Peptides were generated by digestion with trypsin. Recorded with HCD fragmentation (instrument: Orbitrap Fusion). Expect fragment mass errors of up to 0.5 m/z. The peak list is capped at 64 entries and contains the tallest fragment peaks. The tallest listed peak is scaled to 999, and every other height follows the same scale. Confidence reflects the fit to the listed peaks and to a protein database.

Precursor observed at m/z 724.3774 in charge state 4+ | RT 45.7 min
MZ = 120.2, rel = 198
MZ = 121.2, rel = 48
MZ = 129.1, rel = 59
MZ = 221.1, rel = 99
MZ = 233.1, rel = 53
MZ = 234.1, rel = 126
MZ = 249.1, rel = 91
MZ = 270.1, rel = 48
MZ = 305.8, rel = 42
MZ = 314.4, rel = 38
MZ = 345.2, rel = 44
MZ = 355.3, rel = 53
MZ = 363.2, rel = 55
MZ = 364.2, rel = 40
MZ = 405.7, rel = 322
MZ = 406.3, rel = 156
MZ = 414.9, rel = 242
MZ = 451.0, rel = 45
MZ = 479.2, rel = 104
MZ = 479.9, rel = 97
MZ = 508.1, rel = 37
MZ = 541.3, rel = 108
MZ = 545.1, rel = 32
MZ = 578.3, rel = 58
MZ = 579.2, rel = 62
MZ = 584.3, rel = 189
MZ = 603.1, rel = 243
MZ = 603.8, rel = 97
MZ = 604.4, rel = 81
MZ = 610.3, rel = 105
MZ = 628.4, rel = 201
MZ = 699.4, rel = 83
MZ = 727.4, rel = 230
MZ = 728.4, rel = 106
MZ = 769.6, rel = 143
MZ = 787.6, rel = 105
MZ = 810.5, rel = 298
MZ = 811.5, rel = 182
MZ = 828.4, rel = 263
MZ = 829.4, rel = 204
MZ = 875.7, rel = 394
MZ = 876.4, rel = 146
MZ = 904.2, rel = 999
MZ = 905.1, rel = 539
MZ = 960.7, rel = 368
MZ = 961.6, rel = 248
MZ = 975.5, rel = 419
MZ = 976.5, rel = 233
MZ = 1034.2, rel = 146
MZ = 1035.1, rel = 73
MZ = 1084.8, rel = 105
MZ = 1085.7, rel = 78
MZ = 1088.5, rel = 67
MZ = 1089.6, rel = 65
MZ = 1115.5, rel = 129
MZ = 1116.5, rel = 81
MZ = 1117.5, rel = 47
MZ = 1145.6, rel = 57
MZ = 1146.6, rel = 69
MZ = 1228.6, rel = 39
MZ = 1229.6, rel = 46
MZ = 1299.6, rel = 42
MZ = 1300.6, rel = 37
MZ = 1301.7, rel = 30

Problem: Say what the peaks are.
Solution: 234.1 [y2], 363.2 [y3], 604.4 [y5], 1115.5 [y10], 1228.6 [y11], 1299.6 [y12], 769.6 [y14++], 875.7 [y16++], 584.3 [y16+++], 904.2 [y17++], 603.1 [y17+++], 960.7 [y18++], 1034.2 [y19++], 1084.8 [y20++], 270.1 [b2], 541.3 [b5], 628.4 [b6], 727.4 [b7], 828.4 [b8], 414.9 [b8++], 975.5 [b9], 1145.6 [b11], 345.2 [y3-H2O], 610.3 [b6-H2O], 810.5 [b8-H2O], 405.7 [b8-H2O++], 699.4 [a7], 120.2 [immonium F], 728.4 [b7 isotope], 976.5 [b9 isotope], 1116.5 [y10 isotope], 1300.6 [y12 isotope]

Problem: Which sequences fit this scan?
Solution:
1. RLAAESVTFIGPDTHAIHAMGDKIESK (confident, 99%)

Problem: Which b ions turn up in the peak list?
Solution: b2, b5, b6, b7, b8, b9 and b11.